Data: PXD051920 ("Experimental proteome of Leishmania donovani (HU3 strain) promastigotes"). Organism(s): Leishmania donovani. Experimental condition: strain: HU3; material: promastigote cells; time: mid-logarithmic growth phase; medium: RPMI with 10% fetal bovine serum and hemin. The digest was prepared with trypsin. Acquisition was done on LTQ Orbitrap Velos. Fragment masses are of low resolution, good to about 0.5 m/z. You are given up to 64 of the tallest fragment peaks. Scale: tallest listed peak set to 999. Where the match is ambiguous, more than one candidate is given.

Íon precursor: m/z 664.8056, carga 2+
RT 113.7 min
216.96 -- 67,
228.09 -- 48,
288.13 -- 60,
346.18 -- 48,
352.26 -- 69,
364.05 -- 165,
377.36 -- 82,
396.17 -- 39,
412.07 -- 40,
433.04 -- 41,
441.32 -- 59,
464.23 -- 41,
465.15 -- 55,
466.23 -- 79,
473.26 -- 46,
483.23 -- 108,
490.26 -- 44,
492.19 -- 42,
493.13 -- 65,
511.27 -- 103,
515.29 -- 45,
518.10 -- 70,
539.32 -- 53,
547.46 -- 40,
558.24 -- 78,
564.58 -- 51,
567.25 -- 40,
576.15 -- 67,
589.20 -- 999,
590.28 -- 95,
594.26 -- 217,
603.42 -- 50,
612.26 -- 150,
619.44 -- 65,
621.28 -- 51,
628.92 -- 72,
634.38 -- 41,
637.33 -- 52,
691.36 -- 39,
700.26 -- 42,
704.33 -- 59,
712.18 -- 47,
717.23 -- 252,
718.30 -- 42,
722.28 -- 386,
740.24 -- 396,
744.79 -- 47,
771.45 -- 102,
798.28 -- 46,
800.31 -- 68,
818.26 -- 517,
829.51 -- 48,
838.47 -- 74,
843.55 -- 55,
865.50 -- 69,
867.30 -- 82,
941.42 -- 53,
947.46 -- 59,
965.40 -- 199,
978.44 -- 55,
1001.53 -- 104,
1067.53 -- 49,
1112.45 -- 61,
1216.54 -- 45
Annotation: 492.19: y4, 589.20: y5 +P, 717.23: y6 +Q, 818.26: y7 +T, 965.40: y8 +F, 1112.45: y9 +F, 216.96: b2 +TD, 364.05: b3 +F, 511.27: b4 +F, 612.26: b5 +T, 740.24: b6 +Q, 228.09: y2-H2O, 700.26: y6-NH3, 800.31: y7-H2O, 947.46: y8-H2O, 346.18: b3-H2O, 493.13: b4-H2O, 594.26: b5-H2O, 722.28: b6-H2O, 483.23: y8++ or a4, 590.28: y5 iso1, 718.30: y6 iso1
Putative peptide: TDFFTQPDMAR, probability 0.99
PTMs: none | Calculated monoisotopic mass: 1327.5867 Da | Error: +7.5 ppm | Intensity explained: 63% | Cleavages seen: 6 of 10 | Measured neutral mass: 1327.597 Da